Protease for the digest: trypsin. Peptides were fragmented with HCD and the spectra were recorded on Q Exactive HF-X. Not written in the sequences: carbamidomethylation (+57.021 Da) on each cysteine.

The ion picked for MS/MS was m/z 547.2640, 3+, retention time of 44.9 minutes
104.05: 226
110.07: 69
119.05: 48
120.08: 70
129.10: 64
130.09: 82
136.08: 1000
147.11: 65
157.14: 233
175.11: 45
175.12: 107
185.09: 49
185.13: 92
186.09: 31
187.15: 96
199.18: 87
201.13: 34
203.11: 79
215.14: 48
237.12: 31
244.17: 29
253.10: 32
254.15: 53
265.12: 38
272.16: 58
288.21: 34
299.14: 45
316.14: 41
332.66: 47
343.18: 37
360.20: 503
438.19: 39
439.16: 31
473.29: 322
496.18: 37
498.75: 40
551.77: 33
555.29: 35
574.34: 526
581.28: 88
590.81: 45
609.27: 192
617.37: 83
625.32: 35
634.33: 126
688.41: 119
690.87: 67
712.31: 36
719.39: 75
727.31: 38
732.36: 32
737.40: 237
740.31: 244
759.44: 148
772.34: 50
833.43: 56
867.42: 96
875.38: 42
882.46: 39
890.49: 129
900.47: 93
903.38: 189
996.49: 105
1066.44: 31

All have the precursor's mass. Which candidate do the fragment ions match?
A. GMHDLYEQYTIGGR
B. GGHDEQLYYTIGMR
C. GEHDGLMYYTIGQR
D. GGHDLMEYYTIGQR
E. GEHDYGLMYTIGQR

Answer: C (GEHDGLMYYTIGQR).

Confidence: 99%
Fragment matches:
104.05	immonium M
110.07	immonium H
136.08	immonium Y
175.12	y1
186.09	internal GQ
187.15	internal TI-CO
215.14	internal TI
253.10	internal HD
254.15	internal TIG-H2O
265.12	internal YT
272.16	internal TIG
343.18	y3-NH3
360.20	y3
439.16	b4
473.29	y4
496.18	b5
574.34	y5
581.28	a6
609.27	b6
719.39	y6-H2O
737.40	y6
740.31	b7
875.38	a8
882.46	y7-H2O
900.47	y7
903.38	b8
1066.44	b9
Likely co-fragmented peptide: TTMAASLELR (2+, m/z 546.80): b2 203.11, y2 288.21, y5 617.37, y6 688.41, y7 759.44, y8 890.49